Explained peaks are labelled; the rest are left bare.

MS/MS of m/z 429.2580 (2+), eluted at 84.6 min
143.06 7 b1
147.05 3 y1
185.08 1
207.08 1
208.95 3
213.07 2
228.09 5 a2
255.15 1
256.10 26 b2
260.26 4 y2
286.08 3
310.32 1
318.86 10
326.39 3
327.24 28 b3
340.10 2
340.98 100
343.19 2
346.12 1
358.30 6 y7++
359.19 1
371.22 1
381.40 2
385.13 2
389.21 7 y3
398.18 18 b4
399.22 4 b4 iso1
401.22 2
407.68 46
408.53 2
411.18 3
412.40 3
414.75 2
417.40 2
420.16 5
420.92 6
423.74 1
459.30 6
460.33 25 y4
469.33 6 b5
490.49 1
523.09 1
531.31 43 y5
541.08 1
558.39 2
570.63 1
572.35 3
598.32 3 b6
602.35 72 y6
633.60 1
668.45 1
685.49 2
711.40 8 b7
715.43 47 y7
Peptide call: (carb)-VIAAAEIK
Reliability: fairly high, 85%
Alternatives: none
Modified residues: carbamylation on the N-terminus
Calculated monoisotopic mass: 856.5018 Da
Error: -0.4 ppm
From protein: D-ribose pyranase (rbsD, P36946)
Position in protein: 67-74
Organism: Bacillus subtilis
Observed mass: 856.501 Da

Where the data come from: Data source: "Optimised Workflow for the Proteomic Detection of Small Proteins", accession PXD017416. The sample comes from Bacillus subtilis subsp. subtilis str. 168. Sample conditions: strain: 168 trp+; material: cells; extract: Lys-C digest; method: LTQ Orbitrap Elite, CID. Acquired with CID fragmentation. Fragments were measured at unit resolution, so match them within 0.5 m/z.